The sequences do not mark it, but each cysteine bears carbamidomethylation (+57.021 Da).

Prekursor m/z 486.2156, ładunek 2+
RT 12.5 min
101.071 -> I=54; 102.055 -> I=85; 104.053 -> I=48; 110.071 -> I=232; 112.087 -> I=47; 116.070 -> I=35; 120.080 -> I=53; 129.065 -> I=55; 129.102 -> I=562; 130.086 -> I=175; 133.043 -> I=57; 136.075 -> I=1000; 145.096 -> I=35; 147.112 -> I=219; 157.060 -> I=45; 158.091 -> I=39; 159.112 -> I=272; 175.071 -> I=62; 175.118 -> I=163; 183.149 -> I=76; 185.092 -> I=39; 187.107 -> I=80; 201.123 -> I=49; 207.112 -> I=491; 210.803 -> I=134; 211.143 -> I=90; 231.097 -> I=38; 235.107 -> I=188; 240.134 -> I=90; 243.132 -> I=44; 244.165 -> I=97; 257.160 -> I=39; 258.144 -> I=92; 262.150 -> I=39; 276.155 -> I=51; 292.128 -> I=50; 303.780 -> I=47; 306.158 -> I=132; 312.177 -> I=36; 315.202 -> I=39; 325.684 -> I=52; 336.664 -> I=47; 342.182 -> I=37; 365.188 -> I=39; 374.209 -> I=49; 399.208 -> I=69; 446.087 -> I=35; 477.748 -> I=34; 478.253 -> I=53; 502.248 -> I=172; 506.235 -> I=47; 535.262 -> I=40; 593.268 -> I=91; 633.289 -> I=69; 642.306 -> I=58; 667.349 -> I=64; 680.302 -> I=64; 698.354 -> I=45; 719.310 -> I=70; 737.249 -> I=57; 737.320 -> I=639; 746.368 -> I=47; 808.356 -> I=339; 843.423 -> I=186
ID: YAGSSAEMR
Posterior probability: 0.99
Other possibilities: nothing close
Mods: none; Formula: C39H62N12O15S; Precursor error: -1.2 ppm; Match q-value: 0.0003; Observed mass: 970.417 Da; Stretches of unproven order: A6-E7
Labelled peaks: 136.08 is imm(Y), 737.32 is y7+, 207.11 is a2+, 808.36 is y8+, 235.11 is b2+, 175.12 is y1+, 306.16 is y2+, 593.27 is y5+, 102.06 is imm(E), 719.31 is y7-H2O+, 680.30 is y6+, 175.07 is int. SS, 129.07 is int. AG, 101.07 is int. AG-CO, 292.13 is b3+, 104.05 is imm(M), 506.24 is y4+, 112.09 is imm(R-NH3), 157.06 is int. SS-H2O, 158.09 is y1-NH3+

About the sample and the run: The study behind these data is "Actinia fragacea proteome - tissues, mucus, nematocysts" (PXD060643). organism=Actinia fragacea. Conditions of this sample: extract: SDT buffer protein extract, trypsin digest. Proteolysis: trypsin. These are HCD spectra acquired on Q Exactive HF.